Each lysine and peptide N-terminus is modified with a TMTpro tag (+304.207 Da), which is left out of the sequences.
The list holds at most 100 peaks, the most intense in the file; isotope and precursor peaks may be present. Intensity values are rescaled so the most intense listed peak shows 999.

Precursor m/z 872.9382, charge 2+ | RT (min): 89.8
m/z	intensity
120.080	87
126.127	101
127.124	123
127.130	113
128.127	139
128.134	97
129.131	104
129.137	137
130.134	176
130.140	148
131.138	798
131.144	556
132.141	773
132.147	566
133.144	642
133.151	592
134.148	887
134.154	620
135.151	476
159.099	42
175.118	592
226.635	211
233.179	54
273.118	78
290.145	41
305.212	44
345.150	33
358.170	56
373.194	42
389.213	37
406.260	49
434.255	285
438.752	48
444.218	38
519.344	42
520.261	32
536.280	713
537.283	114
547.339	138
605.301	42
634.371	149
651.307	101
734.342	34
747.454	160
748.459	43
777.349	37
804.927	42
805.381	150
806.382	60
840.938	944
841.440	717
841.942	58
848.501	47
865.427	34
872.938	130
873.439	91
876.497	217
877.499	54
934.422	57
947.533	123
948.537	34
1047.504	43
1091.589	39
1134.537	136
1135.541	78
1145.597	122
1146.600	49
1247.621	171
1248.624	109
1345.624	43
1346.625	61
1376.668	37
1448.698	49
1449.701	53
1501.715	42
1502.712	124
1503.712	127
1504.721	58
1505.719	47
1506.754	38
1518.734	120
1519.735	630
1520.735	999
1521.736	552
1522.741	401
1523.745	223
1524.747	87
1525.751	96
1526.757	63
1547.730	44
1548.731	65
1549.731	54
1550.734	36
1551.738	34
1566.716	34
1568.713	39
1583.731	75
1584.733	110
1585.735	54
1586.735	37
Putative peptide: EISLEAM(ox)DFVDR
Chance of being right: 0.99
Calculated monoisotopic mass: 1743.8674 Da
Precursor mass error: -3.2 ppm
Share of listed intensity explained: 72%
Protein's organism: Mus musculus
Precursor neutral mass: 1743.862 Da
Ions assigned: 120.080 -> imm. F; 126.127 -> reporter; 127.124 -> reporter; 127.130 -> reporter; 128.127 -> reporter; 128.134 -> reporter; 129.131 -> reporter; 129.137 -> reporter; 130.134 -> reporter; 130.140 -> reporter; 131.138 -> reporter; 131.144 -> reporter; 132.141 -> reporter; 132.147 -> reporter; 133.144 -> reporter; 133.151 -> reporter; 134.148 -> reporter; 134.154 -> reporter; 135.151 -> reporter; 175.118 -> y1; 273.118 -> y2-NH3; 290.145 -> y2; 305.212 -> intact tag; 389.213 -> y3; 406.260 -> a1; 434.255 -> b1; 519.344 -> a2; 536.280 -> y4; 537.283 -> y4 M+1; 547.339 -> b2; 634.371 -> b3; 651.307 -> y5; 734.342 -> y6-CH4SO; 747.454 -> b4; 748.459 -> b4 M+1; 805.381 -> y7-CH4SO; 806.382 -> y7-CH4SO M+1; 840.938 -> p-CH4SO^2; 841.440 -> p-CH4SO^2 M+1; 841.942 -> p-CH4SO^2 M+2; 848.501 -> a5; 872.938 -> p^2; 873.439 -> p^2 M+1; 876.497 -> b5; 877.499 -> b5 M+1; 934.422 -> y8-CH4SO; 947.533 -> b6; 948.537 -> b6 M+1; 1047.504 -> y9-CH4SO; 1134.537 -> y10-CH4SO; 1135.541 -> y10-CH4SO M+1; 1145.597 -> b8-CH4SO; 1146.600 -> b8-CH4SO M+1; 1247.621 -> y11-CH4SO; 1248.624 -> y11-CH4SO M+1; 1506.754 -> b11-CH4SO

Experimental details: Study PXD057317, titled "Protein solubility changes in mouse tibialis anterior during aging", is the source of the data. The sample was sourced from Mus musculus. Sample conditions: material: tibialis anterior muscle; fraction: 42. Enzyme: trypsin. Acquisition: HCD on Orbitrap Exploris 480.